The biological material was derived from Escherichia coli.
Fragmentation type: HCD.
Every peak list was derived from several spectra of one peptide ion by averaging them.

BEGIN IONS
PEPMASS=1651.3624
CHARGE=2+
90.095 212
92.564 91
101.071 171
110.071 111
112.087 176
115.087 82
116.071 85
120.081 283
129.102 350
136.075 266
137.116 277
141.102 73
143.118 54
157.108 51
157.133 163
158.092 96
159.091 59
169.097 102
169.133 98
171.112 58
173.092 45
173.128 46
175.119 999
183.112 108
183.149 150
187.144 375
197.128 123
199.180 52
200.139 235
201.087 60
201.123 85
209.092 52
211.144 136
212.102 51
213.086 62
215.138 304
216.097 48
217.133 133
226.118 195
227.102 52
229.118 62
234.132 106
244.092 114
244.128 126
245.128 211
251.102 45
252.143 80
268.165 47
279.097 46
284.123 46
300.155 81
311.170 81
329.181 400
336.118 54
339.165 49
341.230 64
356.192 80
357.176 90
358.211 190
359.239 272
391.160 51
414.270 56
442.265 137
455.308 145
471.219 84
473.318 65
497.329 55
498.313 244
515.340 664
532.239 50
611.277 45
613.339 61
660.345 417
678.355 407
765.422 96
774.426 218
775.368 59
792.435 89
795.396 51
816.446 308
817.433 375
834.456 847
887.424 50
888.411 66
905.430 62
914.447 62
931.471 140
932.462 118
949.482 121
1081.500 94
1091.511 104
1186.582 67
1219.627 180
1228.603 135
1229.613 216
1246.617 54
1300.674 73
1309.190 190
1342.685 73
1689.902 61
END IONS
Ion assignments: y(1) 175.119 | y(4) 515.340 | y(7) 834.456 | y(8) 949.482 | y(11) 1246.617 | y(25)(2+) 1309.190 | b(2) 215.138 | b(3) 329.181 | b(4) 442.265 | b(8) 905.430 | y(1)-H2O 157.108 | y(1)-NH3 158.092 | y(4)-H2O 497.329 | y(4)-NH3 498.313 | y(5)-NH3 613.339 | y(7)-H2O 816.446 | y(7)-NH3 817.433 | y(8)-H2O 931.471 | y(8)-NH3 932.462 | y(11)-H2O 1228.603 | y(25)-NH3(2+) 1300.674 | b(2)-H2O 197.128 | b(3)-H2O 311.170 | b(8)-H2O 887.424 | b(8)-NH3 888.411 | a(2) 187.144 | a(4) 414.270 | int. PA-CO 141.102 | int. GI-CO 143.118 | int. PA 169.097 | int. GI 171.112 | int. AE-CO 173.092 | int. LP-CO 183.149 | int. AE 201.087 | int. LP 211.144 | int. QD-CO 216.097 | int. QD 244.092 | int. DY-CO 251.102 | int. DY 279.097 | int. DAL 300.155 | int. DYG 336.118 | int. ALR 341.230 | int. NLQ 356.192 | int. LQD 357.176 | int. GFDA 391.160 | int. NLQD 471.219 | Imm-Q 101.071 | Imm-R-NH3 112.087 | Imm-F 120.081 | Imm-Y 136.075
First choice: TLNLQDYGIAAGNSANLIILPAEN[Deamidated]GFDALRR - 0.90
Elemental formula: C145H233N41O47
Intensity explained: 58%
Cleavages seen: 10 of 30
Organism: Escherichia coli
Residues whose order the peaks leave open: T1-L2, Q5-D6, Y7-G8, I9-L20, P21-E23, G25-D27, A28-R30